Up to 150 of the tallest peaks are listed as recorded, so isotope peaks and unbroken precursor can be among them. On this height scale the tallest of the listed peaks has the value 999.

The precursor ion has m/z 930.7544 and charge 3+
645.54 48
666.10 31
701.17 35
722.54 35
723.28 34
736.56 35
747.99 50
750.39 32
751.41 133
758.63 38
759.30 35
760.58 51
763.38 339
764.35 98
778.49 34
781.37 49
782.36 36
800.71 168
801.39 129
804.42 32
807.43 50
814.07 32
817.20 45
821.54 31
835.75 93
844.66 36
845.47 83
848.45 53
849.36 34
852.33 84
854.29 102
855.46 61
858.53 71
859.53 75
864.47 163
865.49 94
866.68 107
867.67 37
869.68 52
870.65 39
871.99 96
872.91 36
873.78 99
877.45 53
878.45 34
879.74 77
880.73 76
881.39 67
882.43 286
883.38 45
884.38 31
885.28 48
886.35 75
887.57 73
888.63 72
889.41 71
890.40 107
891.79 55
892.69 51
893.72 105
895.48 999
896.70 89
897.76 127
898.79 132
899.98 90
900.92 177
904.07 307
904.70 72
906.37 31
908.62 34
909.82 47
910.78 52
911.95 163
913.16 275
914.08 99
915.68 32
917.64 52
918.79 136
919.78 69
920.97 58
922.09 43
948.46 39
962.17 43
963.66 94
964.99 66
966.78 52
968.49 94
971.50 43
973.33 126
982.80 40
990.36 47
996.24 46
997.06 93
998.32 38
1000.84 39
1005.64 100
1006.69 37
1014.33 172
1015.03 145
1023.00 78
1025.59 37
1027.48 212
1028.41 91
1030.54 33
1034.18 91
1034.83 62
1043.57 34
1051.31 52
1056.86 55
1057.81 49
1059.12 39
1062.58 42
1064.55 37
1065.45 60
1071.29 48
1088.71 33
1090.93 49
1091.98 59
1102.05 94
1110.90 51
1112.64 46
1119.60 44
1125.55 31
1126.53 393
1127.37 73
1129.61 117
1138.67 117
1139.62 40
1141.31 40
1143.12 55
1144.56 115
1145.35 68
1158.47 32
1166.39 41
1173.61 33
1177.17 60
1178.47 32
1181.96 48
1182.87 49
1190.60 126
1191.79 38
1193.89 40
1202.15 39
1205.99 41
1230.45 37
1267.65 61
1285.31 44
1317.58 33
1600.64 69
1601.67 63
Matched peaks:
751.41,b14++
763.38,y6
764.35,y6 isotope
864.47,y7
865.49,y7 isotope
882.43,b16++
1005.64,b18-H2O++
1014.33,b18++
1027.48,y8
1028.41,y8 isotope
1129.61,b10
1190.60,y9
1191.79,y9 isotope
1230.45,b11
1600.64,b15
1601.67,b15 isotope
Candidate peptides:
* QGDTSYAQMFTDVGVYYTPAC[Carbamidomethyl]IFR [90%]
Monoisotopic mass: 2789.2465 Da; Cleavages seen: 7 of 23; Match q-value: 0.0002; Order taken from the database: Q1-F10, D12-G14, P19-R24

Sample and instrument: Cleaved with trypsin. For these spectra the fragmentation method was CID. Expect fragment mass errors of up to 0.5 m/z.